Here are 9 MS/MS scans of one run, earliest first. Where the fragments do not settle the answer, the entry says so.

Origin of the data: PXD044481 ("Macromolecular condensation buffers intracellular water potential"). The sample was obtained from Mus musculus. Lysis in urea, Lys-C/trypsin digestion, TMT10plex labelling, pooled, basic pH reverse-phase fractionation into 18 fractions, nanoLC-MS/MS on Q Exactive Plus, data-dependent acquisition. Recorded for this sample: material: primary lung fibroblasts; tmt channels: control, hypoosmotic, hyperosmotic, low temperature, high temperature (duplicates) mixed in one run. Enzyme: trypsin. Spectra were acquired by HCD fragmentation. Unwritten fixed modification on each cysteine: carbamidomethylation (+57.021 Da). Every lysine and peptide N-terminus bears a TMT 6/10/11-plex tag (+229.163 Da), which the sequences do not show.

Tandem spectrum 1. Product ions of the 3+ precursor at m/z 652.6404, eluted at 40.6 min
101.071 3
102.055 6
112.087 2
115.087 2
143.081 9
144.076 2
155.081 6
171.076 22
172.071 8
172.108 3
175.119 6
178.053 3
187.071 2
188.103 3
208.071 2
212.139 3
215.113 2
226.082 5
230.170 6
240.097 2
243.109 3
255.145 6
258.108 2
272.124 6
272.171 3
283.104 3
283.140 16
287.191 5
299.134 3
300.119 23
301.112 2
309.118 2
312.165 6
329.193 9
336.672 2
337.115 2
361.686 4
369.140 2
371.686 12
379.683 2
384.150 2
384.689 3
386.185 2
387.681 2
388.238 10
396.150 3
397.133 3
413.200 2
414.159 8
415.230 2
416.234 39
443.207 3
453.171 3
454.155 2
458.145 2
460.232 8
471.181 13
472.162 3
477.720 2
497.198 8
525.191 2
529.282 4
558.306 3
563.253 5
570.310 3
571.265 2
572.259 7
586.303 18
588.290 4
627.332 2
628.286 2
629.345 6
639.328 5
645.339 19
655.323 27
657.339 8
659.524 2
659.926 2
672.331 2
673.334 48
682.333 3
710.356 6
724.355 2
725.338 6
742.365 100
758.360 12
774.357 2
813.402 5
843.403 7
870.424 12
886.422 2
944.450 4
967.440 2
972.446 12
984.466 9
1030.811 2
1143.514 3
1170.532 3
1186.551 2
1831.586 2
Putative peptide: GEP(ox)GSP(ox)GENGAPGQMGPR
Reliability: fairly confident
Theoretical neutral mass: 1954.9006 Da | Mass error: -0.6 ppm
Fragment annotation: imm Q at 101.071, imm E at 102.055, imm R-NH3 at 112.087, internal-P(ox)G-CO at 143.081, internal-NG-CO at 144.076, internal-PG at 155.081, internal-P(ox)G at 171.076, internal-NG at 172.071, y1 at 175.119, internal-GE at 187.071, tag ion at 230.170, internal-P(ox)GS-H2O at 240.097, internal-NGA at 243.109, y2-NH3 at 255.145, internal-P(ox)GS at 258.108, y2 at 272.171, internal-GEN-H2O at 283.104, internal-PGQ at 283.140, b1 at 287.191, internal-EP(ox)G at 300.119, internal-GEN at 301.112, y3-NH3 at 312.165, y3 at 329.193, y7++ at 371.686, a2 at 388.238, internal-P(ox)GEN at 414.159, b2 at 416.234, y4-NH3 at 443.207, y4 at 460.232, internal-P(ox)GENG at 471.181, b3 at 529.282, a4 at 558.306, y5-NH3 at 571.265, b4 at 586.303, y5 at 588.290, y6-NH3 at 628.286, a5 at 645.339, b5-H2O at 655.323, b5 at 673.334, y7-NH3 at 725.338, y7 at 742.365, y8 at 813.402, b7 at 843.403, y9 at 870.424, a8 at 944.450, y10-NH3 at 967.440, b8 at 972.446, y10 at 984.466, b10 at 1143.514, y12 at 1170.532

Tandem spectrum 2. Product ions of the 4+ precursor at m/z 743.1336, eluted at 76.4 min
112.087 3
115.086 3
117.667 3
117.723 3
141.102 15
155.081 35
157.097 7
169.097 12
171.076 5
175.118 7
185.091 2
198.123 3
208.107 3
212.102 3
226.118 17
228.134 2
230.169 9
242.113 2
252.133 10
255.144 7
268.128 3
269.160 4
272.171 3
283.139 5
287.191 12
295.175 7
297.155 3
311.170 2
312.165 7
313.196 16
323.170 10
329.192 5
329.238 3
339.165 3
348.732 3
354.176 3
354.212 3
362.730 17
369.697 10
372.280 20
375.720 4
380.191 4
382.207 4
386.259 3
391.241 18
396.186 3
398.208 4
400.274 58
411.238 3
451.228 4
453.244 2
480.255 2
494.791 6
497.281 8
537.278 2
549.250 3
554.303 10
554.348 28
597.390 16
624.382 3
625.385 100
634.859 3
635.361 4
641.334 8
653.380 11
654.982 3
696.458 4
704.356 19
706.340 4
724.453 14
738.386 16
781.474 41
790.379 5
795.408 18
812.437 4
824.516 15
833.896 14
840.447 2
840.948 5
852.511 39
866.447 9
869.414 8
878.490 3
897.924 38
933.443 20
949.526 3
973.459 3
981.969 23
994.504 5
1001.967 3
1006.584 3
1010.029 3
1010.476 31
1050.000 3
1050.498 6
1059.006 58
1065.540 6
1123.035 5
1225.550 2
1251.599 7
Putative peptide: GIPGAVGAPGPAGASGDRGEAGAAGPSGPAGPR picked at isotope +1
Reliability: confident
Theoretical neutral mass: 2967.5114 Da | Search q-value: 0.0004
Fragment annotation: imm R-NH3 at 112.087, internal-AP-CO at 141.102, internal-PG at 155.081, internal-VG at 157.097, internal-AP at 169.097, y1 at 175.118, internal-PS at 185.091, internal-PGA at 226.118, internal-GAV at 228.134, tag ion at 230.169, internal-GPS at 242.113, internal-PGP at 252.133, y2-NH3 at 255.144, y2 at 272.171, internal-GAPG at 283.139, b1 at 287.191, internal-PAGA at 297.155, y3-NH3 at 312.165, internal-APGP at 323.170, y3 at 329.192, internal-PSGP at 339.165, y8++ at 369.697, a2 at 372.280, internal-PGPAG at 380.191, internal-PGAVG at 382.207, y9++ at 398.208, b2 at 400.274, internal-PGPAGA at 451.228, internal-PGAVGA at 453.244, y5-NH3 at 480.255, y5 at 497.281, y6-NH3 at 537.278, y6 at 554.303, b4 at 554.348, a5 at 597.390, b5 at 625.385, y7 at 641.334, y23+++ at 654.982, a6 at 696.458, y16++ at 704.356, y25+++ at 706.340, b6 at 724.453, y8 at 738.386, b7 at 781.474, y18++ at 790.379, y9 at 795.408, a8 at 824.516, y19++ at 833.896, b8 at 852.511, y10 at 866.447, y20++ at 869.414, y21++ at 897.924, y22++ at 933.443, y23-NH3++ at 973.459, y23++ at 981.969, y12 at 994.504, y24-NH3++ at 1001.967, b10 at 1006.584, y24++ at 1010.476, y25-H2O++ at 1050.000, y25-NH3++ at 1050.498, y25++ at 1059.006, y13 at 1065.540, y27++ at 1123.035, y15 at 1251.599

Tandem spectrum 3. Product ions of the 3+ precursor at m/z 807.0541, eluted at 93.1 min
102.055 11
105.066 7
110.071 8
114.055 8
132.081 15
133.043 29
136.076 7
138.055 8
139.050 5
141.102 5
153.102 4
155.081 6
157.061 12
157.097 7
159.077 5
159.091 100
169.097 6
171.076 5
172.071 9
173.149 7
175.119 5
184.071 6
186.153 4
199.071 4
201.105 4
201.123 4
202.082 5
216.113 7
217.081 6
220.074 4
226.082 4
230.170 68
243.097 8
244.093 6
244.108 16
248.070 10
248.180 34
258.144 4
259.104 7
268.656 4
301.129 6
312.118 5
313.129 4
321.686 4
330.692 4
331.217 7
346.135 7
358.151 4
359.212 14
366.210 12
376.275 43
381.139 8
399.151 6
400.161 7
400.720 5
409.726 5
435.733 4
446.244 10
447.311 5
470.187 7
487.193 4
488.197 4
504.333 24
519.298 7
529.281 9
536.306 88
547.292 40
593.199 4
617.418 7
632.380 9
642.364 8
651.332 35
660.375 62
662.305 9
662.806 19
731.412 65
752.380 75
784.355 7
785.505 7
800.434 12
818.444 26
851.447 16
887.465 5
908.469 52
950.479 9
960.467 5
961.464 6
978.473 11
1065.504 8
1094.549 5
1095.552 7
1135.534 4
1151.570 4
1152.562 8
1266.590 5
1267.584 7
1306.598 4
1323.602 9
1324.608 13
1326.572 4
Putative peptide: ESTLASCSSNGWGVTDCK picked at isotope +2
Reliability: fairly confident
Lower-ranked matches: ESTLASCSSN(deam)GWGVTDCK picked at isotope +1 - doubtful
Either deamidation, or the instrument picked a heavier isotope.
Theoretical neutral mass: 2416.1405 Da | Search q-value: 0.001
Fragment annotation, taking the likeliest candidate: imm E at 102.055, imm C(cam) at 133.043, internal-GV at 157.097, internal-AS at 159.077, imm W at 159.091, internal-NG at 172.071, internal-SN-H2O at 184.071, internal-TD-H2O at 199.071, internal-VT at 201.123, internal-SN at 202.082, internal-GW-CO at 216.113, internal-TD at 217.081, internal-SC-CO at 220.074, tag ion at 230.170, internal-GW at 244.108, internal-SC at 248.070, internal-GVT at 258.144, internal-SNG at 259.104, y2++ at 268.656, internal-GWG at 301.129, a1 at 331.217, internal-SSNG at 346.135, internal-NGW at 358.151, b1 at 359.212, y1 at 376.275, b2 at 446.244, a3 at 519.298, b3-H2O at 529.281, y2 at 536.306, b3 at 547.292, a4 at 632.380, b4-H2O at 642.364, y3 at 651.332, b4 at 660.375, b5 at 731.412, y4 at 752.380, b6-H2O at 800.434, b6 at 818.444, y5 at 851.447, y6 at 908.469, a7 at 950.479, b7-H2O at 960.467, b7-H2O M+1 at 961.464, b7 at 978.473, b8 at 1065.504, y7 at 1094.549, y7 M+1 at 1095.552, y8 at 1151.570, b10 at 1266.590, b10 M+1 at 1267.584, b11 at 1323.602, b11 M+1 at 1324.608

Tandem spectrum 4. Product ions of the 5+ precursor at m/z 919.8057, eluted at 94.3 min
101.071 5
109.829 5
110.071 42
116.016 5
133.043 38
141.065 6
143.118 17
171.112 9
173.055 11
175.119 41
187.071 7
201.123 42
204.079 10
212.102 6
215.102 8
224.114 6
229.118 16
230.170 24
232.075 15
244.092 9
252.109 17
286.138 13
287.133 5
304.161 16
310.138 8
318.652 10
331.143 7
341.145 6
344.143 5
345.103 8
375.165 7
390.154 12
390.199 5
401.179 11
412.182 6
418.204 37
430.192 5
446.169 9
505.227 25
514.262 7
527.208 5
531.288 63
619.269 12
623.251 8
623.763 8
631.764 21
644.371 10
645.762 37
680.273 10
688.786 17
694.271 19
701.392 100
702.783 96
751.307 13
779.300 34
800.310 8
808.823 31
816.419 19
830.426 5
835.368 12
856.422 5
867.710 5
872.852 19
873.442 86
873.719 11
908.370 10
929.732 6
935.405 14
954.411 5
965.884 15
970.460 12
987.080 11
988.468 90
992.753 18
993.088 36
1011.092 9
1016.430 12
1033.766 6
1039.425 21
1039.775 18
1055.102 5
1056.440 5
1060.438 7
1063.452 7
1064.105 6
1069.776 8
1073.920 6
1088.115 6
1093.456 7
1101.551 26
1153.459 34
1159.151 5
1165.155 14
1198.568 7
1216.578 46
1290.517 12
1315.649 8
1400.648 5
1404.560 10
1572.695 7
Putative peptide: CDNCPYNHNPDQADTDKNGEGDACAVDIDGDGILNER picked at isotope +2
Reliability: fairly confident
Lower-ranked matches: CDNCPYNHNPDQADTDKN(deam)GEGDACAVDIDGDGILNER picked at isotope +1 - doubtful
Either deamidation, or the instrument picked a heavier isotope.
Theoretical neutral mass: 4591.9916 Da | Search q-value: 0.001
Fragment annotation, taking the likeliest candidate: imm Q at 101.071, imm H at 110.071, imm C(cam) at 133.043, internal-AV-CO at 143.118, internal-AV at 171.112, internal-GD at 173.055, y1 at 175.119, internal-AD at 187.071, internal-DI-CO at 201.123, internal-AC-CO at 204.079, internal-NP at 212.102, internal-VD at 215.102, internal-NH-CO at 224.114, internal-DI at 229.118, tag ion at 230.170, internal-AC at 232.075, internal-DQ at 244.092, internal-NH at 252.109, internal-AVD at 286.138, y2-NH3 at 287.133, y2 at 304.161, internal-CAV at 331.143, internal-PDQ at 341.145, internal-DID at 344.143, internal-DGDG at 345.103, internal-PYN at 375.165, b1 at 390.199, y3-NH3 at 401.179, internal-PDQA at 412.182, y3 at 418.204, internal-CAVD at 446.169, b2 at 505.227, y4-NH3 at 514.262, internal-PDQAD at 527.208, y4 at 531.288, b3 at 619.269, y5 at 644.371, b8++ at 645.762, b9-NH3++ at 694.271, y6 at 701.392, b9++ at 702.783, b10++ at 751.307, b4 at 779.300, b11-NH3++ at 800.310, b11++ at 808.823, y7 at 816.419, b17+++ at 835.368, y8-NH3 at 856.422, b12++ at 872.852, y8 at 873.442, b13++ at 908.370, b20+++ at 935.405, b21+++ at 954.411, b14++ at 965.884, y9-H2O at 970.460, y9 at 988.468, b22+++ at 992.753, b22+++ M+1 at 993.088, b6 at 1039.425, b24+++ at 1069.776, b16++ at 1073.920, b25+++ at 1093.456, y10 at 1101.551, b7 at 1153.459, y11-H2O at 1198.568, y11 at 1216.578, b8 at 1290.517, y12 at 1315.649, b9 at 1404.560

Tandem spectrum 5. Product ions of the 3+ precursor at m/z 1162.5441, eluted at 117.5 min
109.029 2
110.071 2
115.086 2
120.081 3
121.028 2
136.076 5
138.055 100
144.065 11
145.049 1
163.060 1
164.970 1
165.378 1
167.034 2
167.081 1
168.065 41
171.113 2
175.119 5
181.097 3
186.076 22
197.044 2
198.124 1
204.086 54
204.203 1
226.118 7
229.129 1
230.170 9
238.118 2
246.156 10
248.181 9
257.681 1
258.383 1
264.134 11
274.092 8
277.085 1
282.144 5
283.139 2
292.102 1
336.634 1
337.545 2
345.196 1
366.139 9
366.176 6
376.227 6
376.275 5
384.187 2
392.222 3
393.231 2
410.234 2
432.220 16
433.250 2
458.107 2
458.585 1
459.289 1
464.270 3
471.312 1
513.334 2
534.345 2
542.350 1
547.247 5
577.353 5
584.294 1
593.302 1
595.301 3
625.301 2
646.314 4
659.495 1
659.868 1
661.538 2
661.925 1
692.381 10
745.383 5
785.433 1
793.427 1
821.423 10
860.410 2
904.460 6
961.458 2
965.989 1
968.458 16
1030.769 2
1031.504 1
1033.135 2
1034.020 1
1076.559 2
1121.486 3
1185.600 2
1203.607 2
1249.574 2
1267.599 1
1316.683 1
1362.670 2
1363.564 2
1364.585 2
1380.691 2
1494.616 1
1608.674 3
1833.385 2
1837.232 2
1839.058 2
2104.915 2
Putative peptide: YALDEM(ox)PTTLPQGTINMNQCTDVVDGEAR picked at isotope +1
Reliability: confident
Theoretical neutral mass: 3483.6159 Da | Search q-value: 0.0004
Fragment annotation: imm Y at 136.076, y1 at 175.119, y2-NH3 at 229.129, tag ion at 230.170, y2 at 246.156, internal-PQG at 283.139, internal-PQGT at 384.187, b1 at 393.231, y4 at 432.220, b2 at 464.270, y5 at 547.247, b3 at 577.353, y6 at 646.314, b4 at 692.381, y7 at 745.383, a5 at 793.427, b5 at 821.423, y8 at 860.410, b6-CH4SO at 904.460, y9 at 961.458, b6 at 968.458, y10 at 1121.486, b9-CH4SO at 1203.607, b9 at 1267.599, b10-H2O at 1362.670, b10 at 1380.691, y13 at 1494.616, y14 at 1608.674

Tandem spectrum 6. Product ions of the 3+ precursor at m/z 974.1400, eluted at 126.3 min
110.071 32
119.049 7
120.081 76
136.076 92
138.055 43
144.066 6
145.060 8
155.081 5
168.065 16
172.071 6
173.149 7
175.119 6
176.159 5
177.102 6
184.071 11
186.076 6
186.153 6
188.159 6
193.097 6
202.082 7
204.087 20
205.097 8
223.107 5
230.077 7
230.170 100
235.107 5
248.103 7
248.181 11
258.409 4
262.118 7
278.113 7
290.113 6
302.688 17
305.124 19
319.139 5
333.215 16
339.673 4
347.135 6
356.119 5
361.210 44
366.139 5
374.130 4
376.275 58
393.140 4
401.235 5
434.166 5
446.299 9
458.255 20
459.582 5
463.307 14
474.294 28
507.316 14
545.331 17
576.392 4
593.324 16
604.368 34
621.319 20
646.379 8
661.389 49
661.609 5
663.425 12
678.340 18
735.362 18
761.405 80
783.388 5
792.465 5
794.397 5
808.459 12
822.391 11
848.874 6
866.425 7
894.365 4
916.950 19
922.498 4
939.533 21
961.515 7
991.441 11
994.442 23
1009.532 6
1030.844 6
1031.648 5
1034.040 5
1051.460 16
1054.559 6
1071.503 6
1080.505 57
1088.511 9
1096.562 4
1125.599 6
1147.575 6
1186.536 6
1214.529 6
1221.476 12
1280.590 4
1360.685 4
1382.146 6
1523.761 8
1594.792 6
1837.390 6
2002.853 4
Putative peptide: unknown

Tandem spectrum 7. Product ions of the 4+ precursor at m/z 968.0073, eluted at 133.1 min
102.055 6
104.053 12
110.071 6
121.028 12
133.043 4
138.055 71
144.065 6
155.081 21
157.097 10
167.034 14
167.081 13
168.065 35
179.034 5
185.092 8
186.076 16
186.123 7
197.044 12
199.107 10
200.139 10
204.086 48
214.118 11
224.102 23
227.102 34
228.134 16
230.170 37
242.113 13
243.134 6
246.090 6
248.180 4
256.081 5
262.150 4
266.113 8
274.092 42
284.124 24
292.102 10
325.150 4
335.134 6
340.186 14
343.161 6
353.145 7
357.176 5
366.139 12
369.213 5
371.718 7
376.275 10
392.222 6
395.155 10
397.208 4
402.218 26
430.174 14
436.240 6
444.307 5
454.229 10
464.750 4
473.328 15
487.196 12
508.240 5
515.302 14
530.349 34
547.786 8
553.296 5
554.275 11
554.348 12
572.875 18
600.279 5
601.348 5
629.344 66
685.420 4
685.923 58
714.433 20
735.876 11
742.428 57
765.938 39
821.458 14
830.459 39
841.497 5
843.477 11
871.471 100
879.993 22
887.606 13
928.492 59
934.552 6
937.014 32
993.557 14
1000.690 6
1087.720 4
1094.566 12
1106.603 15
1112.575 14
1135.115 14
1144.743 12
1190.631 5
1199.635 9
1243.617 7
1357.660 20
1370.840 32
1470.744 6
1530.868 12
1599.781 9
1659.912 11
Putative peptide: GDINIEGPSMNIEGPELNVECPEGSLKGPK picked at isotope +1
Reliability: confident
Theoretical neutral mass: 3867.0003 Da | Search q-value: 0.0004
Fragment annotation: imm E at 102.055, imm M at 104.053, imm C(cam) at 133.043, internal-GP at 155.081, internal-PS-CO at 157.097, internal-PS-H2O at 167.081, internal-PS at 185.092, internal-NV-CO at 186.123, internal-PE-CO at 199.107, internal-IN-CO at 200.139, internal-NV at 214.118, internal-GPS-H2O at 224.102, internal-PE at 227.102, internal-IN at 228.134, tag ion at 230.170, internal-GPS at 242.113, internal-IE at 243.134, internal-MN at 246.090, internal-EGP-H2O at 266.113, internal-EGP at 284.124, internal-PEL at 340.186, internal-DIN at 343.161, internal-NIE at 357.176, y1 at 376.275, internal-IEGP at 397.208, b2 at 402.218, internal-PSMN at 430.174, y4++ at 444.307, internal-PELN at 454.229, y2 at 473.328, b3 at 515.302, y3 at 530.349, internal-PELNV at 553.296, y7++ at 572.875, a4 at 601.348, b4 at 629.344, y9++ at 685.923, a5 at 714.433, b5 at 742.428, y10++ at 765.938, y11-H2O++ at 821.458, y11++ at 830.459, internal-PEGSLK at 841.497, a6 at 843.477, b6 at 871.471, y12++ at 879.993, y4 at 887.606, b7 at 928.492, y13++ at 937.014, y14++ at 993.557, y5 at 1000.690, y6 at 1087.720, b9-H2O at 1094.566, y16++ at 1106.603, b9 at 1112.575, y17++ at 1135.115, y7 at 1144.743, y18-H2O++ at 1190.631, y18++ at 1199.635, b10 at 1243.617, b11 at 1357.660, y9 at 1370.840, b12 at 1470.744, y10 at 1530.868, b13 at 1599.781, y11 at 1659.912

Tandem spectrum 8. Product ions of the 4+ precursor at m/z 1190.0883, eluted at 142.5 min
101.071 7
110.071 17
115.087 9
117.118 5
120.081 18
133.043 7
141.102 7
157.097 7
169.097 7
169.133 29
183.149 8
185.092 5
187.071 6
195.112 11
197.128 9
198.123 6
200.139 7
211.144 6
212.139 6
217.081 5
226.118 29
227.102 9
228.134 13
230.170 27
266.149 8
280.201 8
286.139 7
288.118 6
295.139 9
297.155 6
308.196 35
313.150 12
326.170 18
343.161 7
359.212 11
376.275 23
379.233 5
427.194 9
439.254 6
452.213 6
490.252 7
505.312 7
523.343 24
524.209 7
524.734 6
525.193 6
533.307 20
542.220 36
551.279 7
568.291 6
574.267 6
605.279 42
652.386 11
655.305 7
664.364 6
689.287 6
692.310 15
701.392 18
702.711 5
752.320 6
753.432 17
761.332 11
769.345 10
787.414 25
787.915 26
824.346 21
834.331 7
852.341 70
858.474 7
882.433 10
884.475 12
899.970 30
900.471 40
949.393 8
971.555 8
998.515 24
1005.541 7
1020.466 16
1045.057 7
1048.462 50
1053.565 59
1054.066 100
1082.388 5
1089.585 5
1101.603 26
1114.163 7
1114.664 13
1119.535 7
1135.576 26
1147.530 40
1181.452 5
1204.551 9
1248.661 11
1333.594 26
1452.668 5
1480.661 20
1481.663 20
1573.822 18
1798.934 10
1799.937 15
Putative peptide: EMDSCPVVGEFPSQNDINLSEAPPLPQPEVIHNMTEFK picked at isotope +3
Reliability: fairly confident
Theoretical neutral mass: 4753.3120 Da | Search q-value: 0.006
Fragment annotation: imm Q at 101.071, imm H at 110.071, imm F at 120.081, imm C(cam) at 133.043, internal-AP-CO at 141.102, internal-VG at 157.097, internal-AP at 169.097, internal-PV-CO at 169.133, internal-PL-CO at 183.149, internal-PS at 185.092, internal-GE at 187.071, internal-PP at 195.112, internal-PV at 197.128, internal-PQ-CO at 198.123, internal-IN-CO at 200.139, internal-PL at 211.144, internal-SE at 217.081, internal-PQ at 226.118, internal-PE at 227.102, internal-IN at 228.134, tag ion at 230.170, internal-APP at 266.149, internal-VGE at 286.139, internal-SEA at 288.118, internal-PSQ-H2O at 295.139, internal-PPL at 308.196, internal-PSQ at 313.150, internal-PEV at 326.170, internal-NDI at 343.161, b1 at 359.212, y1 at 376.275, internal-APPL at 379.233, internal-PSQN at 427.194, internal-PEVI at 439.254, internal-PQPE at 452.213, b2 at 490.252, y2 at 523.343, internal-PPLPQ at 533.307, internal-PSQND at 542.220, internal-PQPEV at 551.279, y7++ at 568.291, b3 at 605.279, y3 at 652.386, internal-PSQNDI at 655.305, internal-PQPEVI at 664.364, b4 at 692.310, y16+++ at 702.711, y4 at 753.432, y11++ at 787.414, y11++ M+1 at 787.915, a5 at 824.346, b5-H2O at 834.331, b5 at 852.341, y5 at 884.475, y13++ at 899.970, y13++ M+1 at 900.471, b6 at 949.393, y6 at 998.515, a7 at 1020.466, y16-NH3++ at 1045.057, b7 at 1048.462, y16++ at 1053.565, y16++ M+1 at 1054.066, a8 at 1119.535, y7 at 1135.576, b8 at 1147.530, b9 at 1204.551, y8 at 1248.661, b10 at 1333.594, a11 at 1452.668, b11 at 1480.661, b11 M+1 at 1481.663, y11 at 1573.822, y13 at 1798.934, y13 M+1 at 1799.937

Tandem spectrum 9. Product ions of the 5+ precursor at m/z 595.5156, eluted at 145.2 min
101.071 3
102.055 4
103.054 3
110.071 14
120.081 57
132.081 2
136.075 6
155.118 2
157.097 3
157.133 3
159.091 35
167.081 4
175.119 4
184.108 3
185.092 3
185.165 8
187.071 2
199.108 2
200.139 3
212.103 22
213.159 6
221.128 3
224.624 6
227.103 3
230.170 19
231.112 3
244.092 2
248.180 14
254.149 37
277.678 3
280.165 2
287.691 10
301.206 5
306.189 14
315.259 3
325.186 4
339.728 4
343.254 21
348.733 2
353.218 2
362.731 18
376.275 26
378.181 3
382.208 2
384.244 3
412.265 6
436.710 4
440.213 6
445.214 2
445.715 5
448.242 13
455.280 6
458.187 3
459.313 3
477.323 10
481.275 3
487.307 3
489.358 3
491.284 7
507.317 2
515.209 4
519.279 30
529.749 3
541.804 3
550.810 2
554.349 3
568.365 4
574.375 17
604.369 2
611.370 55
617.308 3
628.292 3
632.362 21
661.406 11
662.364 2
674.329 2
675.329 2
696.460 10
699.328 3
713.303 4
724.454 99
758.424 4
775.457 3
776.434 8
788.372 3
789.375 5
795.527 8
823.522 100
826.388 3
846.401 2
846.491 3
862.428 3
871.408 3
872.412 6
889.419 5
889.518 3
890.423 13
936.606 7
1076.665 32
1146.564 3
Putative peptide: AM(ox)ALPSSGEGLAFFTFPNIDSPTK picked at isotope +1
Reliability: confident
Theoretical neutral mass: 2971.5407 Da | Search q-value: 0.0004
Fragment annotation: imm E at 102.055, imm F at 120.081, tag ion at 230.170, internal-GEG at 244.092, y3++ at 287.691, b1 at 301.206, internal-PNI at 325.186, y1 at 376.275, b2-CH4SO at 384.244, internal-PNID at 440.213, b2 at 448.242, b3-CH4SO at 455.280, internal-PSSGE at 458.187, y2-H2O at 459.313, y2 at 477.323, a3 at 491.284, internal-PSSGEG at 515.209, b3 at 519.279, y8-H2O++ at 541.804, y8++ at 550.810, b4-CH4SO at 568.365, y3 at 574.375, a4 at 604.369, b4 at 632.362, y4 at 661.406, y5-H2O at 758.424, y5 at 776.434, y6 at 889.518, b10 at 1146.564